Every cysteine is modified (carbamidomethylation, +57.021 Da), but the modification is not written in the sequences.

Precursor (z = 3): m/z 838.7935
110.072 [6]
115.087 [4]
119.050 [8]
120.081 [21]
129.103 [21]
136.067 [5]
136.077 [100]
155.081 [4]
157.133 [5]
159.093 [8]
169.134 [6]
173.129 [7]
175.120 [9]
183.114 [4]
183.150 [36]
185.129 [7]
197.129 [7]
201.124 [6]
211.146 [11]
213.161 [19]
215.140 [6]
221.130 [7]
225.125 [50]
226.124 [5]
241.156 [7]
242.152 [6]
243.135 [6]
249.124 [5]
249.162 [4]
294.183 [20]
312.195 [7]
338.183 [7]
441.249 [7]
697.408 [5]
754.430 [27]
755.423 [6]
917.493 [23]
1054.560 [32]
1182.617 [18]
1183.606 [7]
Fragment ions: 175.120 y1 | 338.183 y2 | 697.408 y5 | 754.430 y6 | 917.493 y7 | 1054.560 y8 | 1182.617 y9 | 243.135 b2 | 225.125 b2-H2O | 215.140 a2 | 183.150 internal-PL-CO | 211.146 internal-PL | 213.161 internal-VL | 221.130 internal-TF-CO | 242.152 internal-IQ | 249.124 internal-TF | 294.183 internal-PLT-H2O | 312.195 internal-PLT | 110.072 H immonium | 120.081 F immonium | 136.077 Y immonium
Candidate: (+42.01)-SLYPLTFIQVKQHYGFVLYR, probability 0.90
Chemical formula: C123H180N28O29
Mass error: +4.6 ppm
Cleavages seen: 8 of 19
Source protein: Beta-galactosidase (GLB1, P16278)
Residues: 400-419
Observed mass: 2513.359 Da
Order not shown by the fragments: S1-L2, Y3-K11, F16-L18

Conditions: Taxonomy: Homo sapiens. Proteolysis: trypsin. Fragmentation: HCD.